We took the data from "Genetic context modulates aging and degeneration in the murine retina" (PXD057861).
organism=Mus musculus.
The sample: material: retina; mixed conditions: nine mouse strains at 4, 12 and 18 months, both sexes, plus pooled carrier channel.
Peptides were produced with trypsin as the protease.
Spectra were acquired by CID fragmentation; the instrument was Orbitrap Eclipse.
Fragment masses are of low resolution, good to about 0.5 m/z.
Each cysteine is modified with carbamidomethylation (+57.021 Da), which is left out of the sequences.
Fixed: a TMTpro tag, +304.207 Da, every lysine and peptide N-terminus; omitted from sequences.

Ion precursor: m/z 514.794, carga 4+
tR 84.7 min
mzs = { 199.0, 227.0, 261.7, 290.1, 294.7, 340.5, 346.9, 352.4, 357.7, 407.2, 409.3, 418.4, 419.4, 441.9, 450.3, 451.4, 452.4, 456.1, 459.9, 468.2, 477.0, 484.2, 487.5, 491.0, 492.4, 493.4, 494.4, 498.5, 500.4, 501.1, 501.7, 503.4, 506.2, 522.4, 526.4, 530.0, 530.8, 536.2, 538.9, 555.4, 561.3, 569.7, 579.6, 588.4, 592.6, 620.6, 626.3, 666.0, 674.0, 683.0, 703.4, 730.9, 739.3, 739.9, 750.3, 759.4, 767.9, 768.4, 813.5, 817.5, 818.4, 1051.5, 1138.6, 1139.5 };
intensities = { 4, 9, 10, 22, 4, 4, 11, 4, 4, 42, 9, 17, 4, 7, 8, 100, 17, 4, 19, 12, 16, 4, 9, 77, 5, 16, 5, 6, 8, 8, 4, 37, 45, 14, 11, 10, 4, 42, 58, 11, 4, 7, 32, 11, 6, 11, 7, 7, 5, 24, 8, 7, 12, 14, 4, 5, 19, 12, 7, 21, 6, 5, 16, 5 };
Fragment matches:
451.4	y(1) +K
522.4	y(2) +A
261.7	y(2)^2
579.6	y(3) +G
346.9	y(4)^2 +L
459.9	y(6)^2 +PE
503.4	y(7)^2 +S
538.9	y(8)^2 +A
620.6	y(9)^2 +Y
418.4	b(1) +L
588.4	b(3) +VA
703.4	b(4) +D
817.5	b(5) +N
409.3	b(5)^2
491.0	b(6)^2 +Y
1051.5	b(7) +A
526.4	b(7)^2
1138.6	b(8) +S
683.0	b(10)^2 +PE
739.9	b(11)^2 +L
767.9	b(12)^2 +G
530.0	y(8)-H2O^2
674.0	b(10)-H2O^2
419.4	b(1) iso1
452.4	y(1) iso1
818.4	b(5) iso1
1139.5	b(8) iso1
First choice: LVADNYASPELGAK, almost certain, 99%
Formula: C80[13C]14H152N18[15N]4O28
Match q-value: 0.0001
Taxon: Mus musculus
Observed mass: 2055.147 Da
Residues whose order the peaks leave open: V2-A3, P9-E10